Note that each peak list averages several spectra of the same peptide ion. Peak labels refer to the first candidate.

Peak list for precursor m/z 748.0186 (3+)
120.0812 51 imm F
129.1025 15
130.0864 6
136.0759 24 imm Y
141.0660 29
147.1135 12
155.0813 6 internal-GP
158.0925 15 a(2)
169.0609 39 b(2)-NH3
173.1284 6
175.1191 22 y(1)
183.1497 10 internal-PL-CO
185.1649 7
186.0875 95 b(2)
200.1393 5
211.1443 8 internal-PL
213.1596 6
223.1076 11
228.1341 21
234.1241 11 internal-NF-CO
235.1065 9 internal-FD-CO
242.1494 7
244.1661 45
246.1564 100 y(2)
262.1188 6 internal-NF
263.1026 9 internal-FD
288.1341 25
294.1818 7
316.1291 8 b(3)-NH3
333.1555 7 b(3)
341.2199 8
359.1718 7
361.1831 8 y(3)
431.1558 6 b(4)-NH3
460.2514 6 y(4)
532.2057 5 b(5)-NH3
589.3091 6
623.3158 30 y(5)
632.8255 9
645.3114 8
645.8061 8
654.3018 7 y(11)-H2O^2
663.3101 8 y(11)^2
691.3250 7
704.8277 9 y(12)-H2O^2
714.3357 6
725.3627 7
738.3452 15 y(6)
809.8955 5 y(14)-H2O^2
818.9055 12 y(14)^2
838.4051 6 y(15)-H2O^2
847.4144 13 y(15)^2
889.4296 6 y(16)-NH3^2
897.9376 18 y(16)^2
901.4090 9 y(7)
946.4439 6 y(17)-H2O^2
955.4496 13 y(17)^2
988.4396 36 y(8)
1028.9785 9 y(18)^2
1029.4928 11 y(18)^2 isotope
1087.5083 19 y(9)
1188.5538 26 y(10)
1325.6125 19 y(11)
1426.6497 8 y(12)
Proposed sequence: ANFDTGPLTHTVSYDYVDAR
Assignment confidence: secure
Mods: none; Theoretical neutral mass: 2241.0338 Da; Backbone bonds with an ion: 17 of 19

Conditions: Origin (species): Escherichia coli. The technique used to fragment the peptides was HCD.